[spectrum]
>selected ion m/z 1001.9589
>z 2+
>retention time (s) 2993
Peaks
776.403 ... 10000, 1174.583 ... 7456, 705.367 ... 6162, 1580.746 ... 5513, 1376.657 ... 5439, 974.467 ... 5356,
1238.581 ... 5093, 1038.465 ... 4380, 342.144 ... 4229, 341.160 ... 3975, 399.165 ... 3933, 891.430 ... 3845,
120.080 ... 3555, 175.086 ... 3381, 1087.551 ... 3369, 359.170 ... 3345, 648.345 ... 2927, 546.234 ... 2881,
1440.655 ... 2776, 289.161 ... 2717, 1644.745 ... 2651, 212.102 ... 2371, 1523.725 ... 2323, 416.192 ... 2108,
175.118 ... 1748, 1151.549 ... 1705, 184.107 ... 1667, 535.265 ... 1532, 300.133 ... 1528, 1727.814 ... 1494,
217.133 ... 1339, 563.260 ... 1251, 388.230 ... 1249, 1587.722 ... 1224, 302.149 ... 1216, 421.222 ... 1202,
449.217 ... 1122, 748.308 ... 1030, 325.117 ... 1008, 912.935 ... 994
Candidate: NPFGFW[Oxidation]SIM[Oxidation]DAGPYVNR
Estimated probability: 90%
Lower-ranked matches: n/a
Modifications: oxidation on W6 and oxidation on M9 | Molecular formula: C92H127N23O26S | Calculated mass: 2001.9043 Da | Share of listed intensity explained: 92% | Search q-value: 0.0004 | Observed mass: 2001.903 Da | Order not shown by the fragments: N1-P2, P13-Y14
Explained peaks: 175.118 [y(1)], 289.161 [y(2)], 388.230 [y(3)], 648.345 [y(5)], 705.367 [y(6)], 776.403 [y(7)], 891.430 [y(8)], 1038.465 [y(9)], 1151.549 [y(10)], 1238.581 [y(11)], 1440.655 [y(12)], 1587.722 [y(13)], 1644.745 [y(14)], 212.102 [b(2)], 359.170 [b(3)], 416.192 [b(4)], 563.260 [b(5)], 974.467 [y(9)-CH4SO], 1087.551 [y(10)-CH4SO], 1174.583 [y(11)-CH4SO], 1376.657 [y(12)-CH4SO], 1523.725 [y(13)-CH4SO], 1580.746 [y(14)-CH4SO], 1727.814 [y(15)-CH4SO], 341.160 [b(3)-H2O], 342.144 [b(3)-NH3], 399.165 [b(4)-NH3], 546.234 [b(5)-NH3], 748.308 [b(6)-NH3], 184.107 [a(2)], 535.265 [a(5)], 302.149 [PFG internal], 449.217 [PFGF internal], 120.080 [Imm-F]

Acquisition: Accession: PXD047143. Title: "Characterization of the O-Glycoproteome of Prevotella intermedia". Origin (species): Prevotella intermedia ATCC 25611 = DSM 20706. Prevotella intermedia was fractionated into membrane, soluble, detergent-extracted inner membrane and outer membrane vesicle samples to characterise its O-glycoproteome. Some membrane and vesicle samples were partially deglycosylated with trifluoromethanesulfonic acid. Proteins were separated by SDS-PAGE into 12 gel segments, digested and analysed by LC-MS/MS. The sample: strain: ATCC 25611. Protein cleavage by trypsin. Acquisition was done on Orbitrap Fusion Lumos.